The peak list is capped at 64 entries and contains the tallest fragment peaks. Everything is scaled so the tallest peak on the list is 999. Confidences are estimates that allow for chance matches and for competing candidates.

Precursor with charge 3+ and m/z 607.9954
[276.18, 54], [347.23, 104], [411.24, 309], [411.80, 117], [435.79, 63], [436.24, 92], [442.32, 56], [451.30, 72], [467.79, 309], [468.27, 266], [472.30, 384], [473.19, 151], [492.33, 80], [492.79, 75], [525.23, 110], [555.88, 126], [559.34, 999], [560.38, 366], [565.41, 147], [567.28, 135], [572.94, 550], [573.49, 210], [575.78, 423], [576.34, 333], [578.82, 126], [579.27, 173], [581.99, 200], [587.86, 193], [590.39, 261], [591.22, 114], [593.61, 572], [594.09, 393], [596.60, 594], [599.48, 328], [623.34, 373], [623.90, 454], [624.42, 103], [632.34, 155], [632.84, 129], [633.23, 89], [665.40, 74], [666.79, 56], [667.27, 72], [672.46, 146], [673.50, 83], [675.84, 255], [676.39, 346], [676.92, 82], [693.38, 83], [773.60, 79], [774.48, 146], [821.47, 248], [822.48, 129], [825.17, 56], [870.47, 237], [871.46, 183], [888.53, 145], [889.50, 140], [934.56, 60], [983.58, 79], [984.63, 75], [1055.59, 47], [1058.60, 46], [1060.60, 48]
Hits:
#1 (tmtpro)-MEQQLDTLSPVTR: very strong, 99%
Elemental formula: C71[13C]7H133N19[15N]2O26S
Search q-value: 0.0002
Source protein: Polyribonucleotide nucleotidyltransferase (pnp, A0ABY3WHJ1)
Annotated peaks:
* 276.18 = y(2)
* 435.79 = y(8)-18^2+
* 436.24 = b(1)
* 472.30 = y(4)
* 473.19 = y(4) isotope
* 525.23 = b(6)^2+
* 559.34 = y(5)
* 560.38 = y(5) isotope
* 565.41 = b(2) or y(10)^2+
* 575.78 = b(7)^2+
* 623.34 = b(8)-18^2+
* 632.34 = b(8)^2+
* 665.40 = a(3)
* 666.79 = b(9)-18^2+
* 672.46 = y(6)
* 673.50 = y(6) isotope
* 675.84 = b(9)^2+
* 693.38 = b(3)
* 773.60 = y(7)
* 821.47 = b(4)
* 822.48 = b(4) isotope
* 888.53 = y(8)
* 934.56 = b(5)
* 983.58 = y(9)-18

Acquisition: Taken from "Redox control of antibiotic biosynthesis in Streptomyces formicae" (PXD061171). Sampled organism(s): Streptomyces formicae. The sample: material: whole-cell biomass; medium: SFM agar; time: 5 days growth. Proteolytic enzyme: trypsin. Measured on Orbitrap Eclipse (CID). MS2 resolution: low (0.5 m/z tolerance).